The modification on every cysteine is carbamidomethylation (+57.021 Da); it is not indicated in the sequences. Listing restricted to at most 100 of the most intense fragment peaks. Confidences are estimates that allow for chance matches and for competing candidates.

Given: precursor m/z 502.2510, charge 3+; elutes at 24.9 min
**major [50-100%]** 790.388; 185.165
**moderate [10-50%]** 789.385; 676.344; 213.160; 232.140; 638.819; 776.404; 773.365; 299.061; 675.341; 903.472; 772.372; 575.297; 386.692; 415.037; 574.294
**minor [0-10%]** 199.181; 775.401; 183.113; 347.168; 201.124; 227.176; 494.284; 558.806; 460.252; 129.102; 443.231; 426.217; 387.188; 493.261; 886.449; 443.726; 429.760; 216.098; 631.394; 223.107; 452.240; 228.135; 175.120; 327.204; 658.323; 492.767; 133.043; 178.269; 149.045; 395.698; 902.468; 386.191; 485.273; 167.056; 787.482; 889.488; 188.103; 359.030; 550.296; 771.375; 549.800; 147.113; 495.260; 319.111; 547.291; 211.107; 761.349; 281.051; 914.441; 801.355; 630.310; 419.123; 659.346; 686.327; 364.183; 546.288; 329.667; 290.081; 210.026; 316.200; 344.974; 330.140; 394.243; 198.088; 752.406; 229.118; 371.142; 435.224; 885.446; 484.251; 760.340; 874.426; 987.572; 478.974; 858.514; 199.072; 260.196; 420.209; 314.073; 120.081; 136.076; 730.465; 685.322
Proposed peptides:
1. EVCEEAGVKGTLGR - 90%
Precursor mass error: -2.6 ppm | Intensity explained: 16% | Bonds covered: 9 of 13 | Precursor neutral mass: 1503.731 Da
Annotation: y1 at 175.120, y2 at 232.140, y6 at 631.394, y6(2+) at 316.200, y7 at 730.465, y8 at 787.482, y8(2+) at 394.243, y9 at 858.514, y9(2+) at 429.760, y10 at 987.572, y10(2+) at 494.284, y11(2+) at 558.806, y12(2+) at 638.819, y12(3+) at 426.217, b2 at 229.118, y10-18(2+) at 485.273, y11-18(2+) at 549.800, y11-17(2+) at 550.296, y12-17(2+) at 630.310, b2-18 at 211.107, b3-18 at 371.142, a2 at 201.124, imm C(cam) at 133.043

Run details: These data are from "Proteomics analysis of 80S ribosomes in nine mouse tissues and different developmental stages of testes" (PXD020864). The biological material was derived from Mus musculus. Protease for the digest: trypsin. How were the spectra acquired? On Orbitrap Fusion Lumos, using HCD.